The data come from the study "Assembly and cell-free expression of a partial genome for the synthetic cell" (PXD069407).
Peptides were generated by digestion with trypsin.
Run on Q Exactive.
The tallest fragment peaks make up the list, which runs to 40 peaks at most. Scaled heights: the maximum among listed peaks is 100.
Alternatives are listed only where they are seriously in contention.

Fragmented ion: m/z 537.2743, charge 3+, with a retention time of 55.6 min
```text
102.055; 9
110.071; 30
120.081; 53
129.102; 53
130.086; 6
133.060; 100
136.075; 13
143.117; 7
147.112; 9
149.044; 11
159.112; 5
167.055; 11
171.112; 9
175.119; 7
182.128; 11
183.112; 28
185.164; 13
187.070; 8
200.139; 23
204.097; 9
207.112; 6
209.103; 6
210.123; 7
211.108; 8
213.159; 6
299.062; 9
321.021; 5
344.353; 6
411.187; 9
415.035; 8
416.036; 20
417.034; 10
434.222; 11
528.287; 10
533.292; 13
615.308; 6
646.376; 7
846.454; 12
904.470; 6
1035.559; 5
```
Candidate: KQVSDGVAHIHASFN
Estimated confidence: low
Other contenders: n/a
Neutral mass: 1608.801 Da
Peak assignments:
```text
102.055; 9 "n/a"
110.071; 30 "Imm-H"
120.081; 53 "b2-H2O^2"
129.102; 53 "n/a"
130.086; 6 "n/a"
133.060; 100 "y1"
136.075; 13 "n/a"
143.117; 7 "n/a"
147.112; 9 "n/a"
149.044; 11 "n/a"
159.112; 5 "n/a"
167.055; 11 "n/a"
171.112; 9 "n/a"
175.119; 7 "n/a"
182.128; 11 "n/a"
183.112; 28 "n/a"
185.164; 13 "n/a"
187.070; 8 "n/a"
200.139; 23 "n/a"
204.097; 9 "n/a"
207.112; 6 "n/a"
209.103; 6 "n/a"
210.123; 7 "n/a"
211.108; 8 "n/a"
213.159; 6 "n/a"
299.062; 9 "n/a"
321.021; 5 "n/a"
344.353; 6 "n/a"
411.187; 9 "n/a"
415.035; 8 "n/a"
416.036; 20 "n/a"
417.034; 10 "n/a"
434.222; 11 "n/a"
528.287; 10 "n/a"
533.292; 13 "n/a"
615.308; 6 "b6"
646.376; 7 "n/a"
846.454; 12 "n/a"
904.470; 6 "b9-H2O"
1035.559; 5 "b10"
```